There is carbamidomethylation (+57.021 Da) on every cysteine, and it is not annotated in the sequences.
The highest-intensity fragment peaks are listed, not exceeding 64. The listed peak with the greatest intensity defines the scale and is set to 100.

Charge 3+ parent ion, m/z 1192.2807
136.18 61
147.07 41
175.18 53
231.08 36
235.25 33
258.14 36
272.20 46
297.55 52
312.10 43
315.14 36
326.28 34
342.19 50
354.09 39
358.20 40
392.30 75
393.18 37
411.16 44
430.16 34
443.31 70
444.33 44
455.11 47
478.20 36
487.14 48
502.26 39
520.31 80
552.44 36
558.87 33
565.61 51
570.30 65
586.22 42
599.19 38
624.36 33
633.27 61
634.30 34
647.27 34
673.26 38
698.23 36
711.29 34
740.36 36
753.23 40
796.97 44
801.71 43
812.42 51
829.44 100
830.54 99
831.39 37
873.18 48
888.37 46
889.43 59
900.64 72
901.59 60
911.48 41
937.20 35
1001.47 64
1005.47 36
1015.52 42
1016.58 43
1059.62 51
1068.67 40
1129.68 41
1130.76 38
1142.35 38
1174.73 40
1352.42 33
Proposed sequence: HPNEPTLVIGAYLDQLEELGQELDAPVIQGSTK
Reliability: fairly confident, 90%
Elemental formula: C158H252N40O54
Calculated monoisotopic mass: 3573.8203 Da
Error: +0.0 ppm
Intensity explained: 28%
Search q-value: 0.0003
Precursor neutral mass: 3573.820 Da
Ion assignments:
| m/z | ion |
|---|---|
| 136.18 | imm. Y |
| 147.07 | y1 |
| 175.18 | b3^2 |
| 235.25 | b2 |
| 392.30 | y4 |
| 478.20 | b4 |
| 520.31 | y5 |
| 633.27 | y6 |
| 829.44 | y8 |
| 888.37 | b8 |
| 900.64 | y9 |
| 1001.47 | b9 |
| 1015.52 | y10 |
| 1129.68 | b11 |
| 1142.35 | y21^2 |

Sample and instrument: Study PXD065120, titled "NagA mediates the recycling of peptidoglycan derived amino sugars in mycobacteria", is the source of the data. The specimen is from Mycolicibacterium smegmatis. Experimental condition: material: whole cells; medium: Middlebrook 7H9; time: mid-exponential phase (OD600 0.8); genotype: nagA deletion mutant. Protein cleavage by trypsin. Measurements were performed with Orbitrap Fusion as the instrument. Fragment tolerance: 0.5 m/z.